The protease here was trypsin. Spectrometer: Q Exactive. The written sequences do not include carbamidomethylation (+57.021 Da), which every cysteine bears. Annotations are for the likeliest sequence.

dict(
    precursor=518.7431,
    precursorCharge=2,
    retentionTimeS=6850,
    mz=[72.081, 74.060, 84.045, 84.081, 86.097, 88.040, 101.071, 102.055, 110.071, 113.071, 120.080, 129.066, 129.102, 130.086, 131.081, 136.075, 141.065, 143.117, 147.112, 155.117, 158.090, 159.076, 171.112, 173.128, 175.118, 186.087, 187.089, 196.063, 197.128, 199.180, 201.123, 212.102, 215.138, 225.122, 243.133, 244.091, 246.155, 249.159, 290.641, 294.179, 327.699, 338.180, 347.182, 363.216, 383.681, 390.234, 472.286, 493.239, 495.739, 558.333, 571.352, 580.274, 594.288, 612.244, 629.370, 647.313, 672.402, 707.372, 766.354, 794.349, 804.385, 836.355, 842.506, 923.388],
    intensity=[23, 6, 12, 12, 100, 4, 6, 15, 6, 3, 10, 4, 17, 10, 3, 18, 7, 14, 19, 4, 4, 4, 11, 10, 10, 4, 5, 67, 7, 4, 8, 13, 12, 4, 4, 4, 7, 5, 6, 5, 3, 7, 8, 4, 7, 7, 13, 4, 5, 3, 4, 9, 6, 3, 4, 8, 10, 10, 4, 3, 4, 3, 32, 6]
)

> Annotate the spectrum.
175.118: y1 +R
338.180: y2 +Y
647.313: y5 +PPD
794.349: y6 +M[Oxidation]
243.133: b2 +EI
158.090: y1-NH3
225.122: b2-H2O
102.055: a1
215.138: a2
84.045: E-H2O immonium
86.097: L/I immonium
88.040: D immonium
136.075: Y immonium

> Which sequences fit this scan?
EIM[Oxidation]PPDYR (0.98)

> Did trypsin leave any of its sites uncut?
It has none.